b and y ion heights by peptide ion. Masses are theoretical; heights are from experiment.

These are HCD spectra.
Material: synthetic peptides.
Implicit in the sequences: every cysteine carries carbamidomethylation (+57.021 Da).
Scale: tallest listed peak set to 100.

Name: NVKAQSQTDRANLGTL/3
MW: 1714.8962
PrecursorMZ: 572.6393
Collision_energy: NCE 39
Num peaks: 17
132.102 100 y1
214.119 41 b2
233.150 51 y2
314.674 1 b6^2+
342.214 3 b3
413.251 32 b4
541.309 9 b5
564.791 3 b10^2+
600.310 14 b11^2+
628.341 5 b6
657.331 37 b12^2+
713.873 3 b13^2+
742.384 4 b14^2+
744.436 2 y7
859.463 6 y8
960.511 8 y9
1199.613 8 b11

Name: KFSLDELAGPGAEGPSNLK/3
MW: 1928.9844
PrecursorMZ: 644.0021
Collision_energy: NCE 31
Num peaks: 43
147.113 11 y1
260.197 9 y2
276.171 3 b2
279.666 6 y5^2+
296.160 1 b5^2+
308.177 1 y6^2+
360.682 2 b6^2+
363.203 2 b3
372.698 1 y7^2+
374.240 5 y3
408.217 1 y8^2+
417.224 3 b7^2+
452.742 2 b8^2+
461.272 5 y4
481.253 3 b9^2+
485.254 100 y10^2+
513.764 25 y11^2+
529.779 2 b10^2+
549.283 4 y12^2+
558.325 28 y5
591.314 10 b5
593.809 1 b12^2+
605.825 1 y13^2+
615.346 89 y6
670.346 1 y14^2+
720.356 33 b6
744.389 48 y7
815.426 28 y8
833.440 32 b7
872.447 47 y9
892.447 3 b18^2+
901.452 1 y18^2+
904.477 25 b8
961.499 40 b9
969.500 26 y10
1026.521 19 y11
1058.552 1 b10
1097.559 7 y12
1115.573 8 b11
1186.610 3 b12
1210.643 1 y13
1315.653 1 b13
1372.674 1 b14

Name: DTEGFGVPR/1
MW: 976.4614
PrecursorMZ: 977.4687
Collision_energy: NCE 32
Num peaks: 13
175.119 9 y1
217.082 5 b2
272.172 32 y2
371.240 3 y3
403.146 9 b4
428.262 5 y4
550.214 4 b5
575.330 3 y5
607.236 22 b6
632.352 55 y6
706.304 9 b7
761.394 4 y7
862.442 100 y8

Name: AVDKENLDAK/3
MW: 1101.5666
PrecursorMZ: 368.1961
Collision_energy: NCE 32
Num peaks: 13
147.113 71 y1
171.113 28 b2
218.150 100 y2
333.177 54 y3
409.224 29 y7^2+
446.261 16 y4
466.738 41 y8^2+
478.738 60 b9^2+
543.277 9 b5
560.304 33 y5
689.346 72 y6
817.441 9 y7
932.468 7 y8

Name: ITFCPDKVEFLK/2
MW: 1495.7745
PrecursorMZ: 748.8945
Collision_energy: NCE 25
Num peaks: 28
147.113 27 y1
215.139 19 b2
260.197 17 y2
362.207 4 b3
407.265 17 y3
488.279 5 y8^2+
522.238 16 b4
536.308 8 y4
545.766 3 b9^2+
568.294 37 y9^2+
619.291 9 b5
619.300 9 b10^2+
635.376 6 y5
641.829 100 y10^2+
675.842 2 b11^2+
692.352 85 y11^2+
734.318 6 b6
763.471 11 y6
862.413 2 b7
878.498 4 y7
961.481 6 b8
975.551 91 y8
1090.524 17 b9
1135.582 26 y9
1237.592 20 b10
1282.650 23 y10
1350.676 17 b11
1383.698 3 y11

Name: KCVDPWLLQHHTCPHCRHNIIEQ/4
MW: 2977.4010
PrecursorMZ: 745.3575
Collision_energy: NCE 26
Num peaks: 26
147.076 100 y1
276.119 20 y2
289.133 12 b2
389.203 12 y3
503.228 36 b4
613.614 11 y14^3+
637.303 13 b15^3+
639.327 22 b10^2+
782.859 10 y12^2+
786.360 16 b6
788.367 17 b18^3+
826.067 41 y19^3+
826.381 86 b19^3+
838.395 8 b13^2+
851.388 24 y13^2+
864.076 50 b20^3+
864.410 70 y20^3+
897.432 15 y21^3+
899.444 12 b7
901.770 38 b21^3+
919.918 20 y14^2+
944.785 50 b22^3+
950.776 30 y22^3+
983.947 13 y15^2+
1040.489 17 y16^2+
1239.068 8 b19^2+

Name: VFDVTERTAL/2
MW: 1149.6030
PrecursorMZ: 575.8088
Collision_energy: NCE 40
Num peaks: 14
132.102 7 y1
203.139 3 y2
247.144 21 b2
304.187 2 y3
362.171 33 b3
460.288 24 y4
589.330 20 y5
690.378 74 y6
789.446 63 y7
847.431 2 b7
904.473 100 y8
948.479 1 b8
1019.516 1 b9
1051.542 24 y9

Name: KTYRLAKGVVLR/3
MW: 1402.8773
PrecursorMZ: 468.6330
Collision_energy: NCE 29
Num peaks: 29
175.119 8 y1
230.150 1 b2
243.674 1 y4^2+
272.184 1 y5^2+
275.161 1 b4^2+
288.203 3 y2
331.703 1 b5^2+
336.232 5 y6^2+
367.221 3 b6^2+
371.750 1 y7^2+
387.271 10 y3
428.292 1 y8^2+
431.269 13 b7^2+
486.340 5 y4
506.343 2 y9^2+
509.314 3 b9^2+
543.361 30 y5
549.314 1 b4
558.848 1 b10^2+
587.875 31 y10^2+
615.390 1 b11^2+
638.398 100 y11^2+
662.398 1 b5
671.456 4 y6
733.436 8 b6
742.493 1 y7
855.577 1 y8
861.531 1 b7
918.552 1 b8

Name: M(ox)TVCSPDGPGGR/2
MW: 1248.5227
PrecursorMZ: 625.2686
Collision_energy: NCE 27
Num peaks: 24
175.119 2 y1
232.140 3 y2
249.090 61 b2
289.162 2 y3
328.162 1 y7^2+
348.159 38 b3
371.678 2 y8^2+
386.215 8 y4
443.236 30 y5
451.693 5 y9^2+
501.227 6 y10^2+
508.189 10 b4
551.751 1 y11^2+
558.263 4 y6
595.221 6 b5
655.316 61 y7
742.348 50 y8
807.301 3 b7
864.323 1 b8
902.378 100 y9
1001.447 38 y10
1018.397 1 b10
1075.418 1 b11
1102.495 6 y11

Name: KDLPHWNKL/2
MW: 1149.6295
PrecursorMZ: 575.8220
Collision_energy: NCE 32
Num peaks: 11
132.102 29 y1
244.129 46 b2
260.197 57 y2
357.213 57 b3
510.275 22 b8^2+
560.319 41 y4
591.325 23 b5
777.404 37 b6
794.431 100 y6
891.447 25 b7
1022.542 28 y8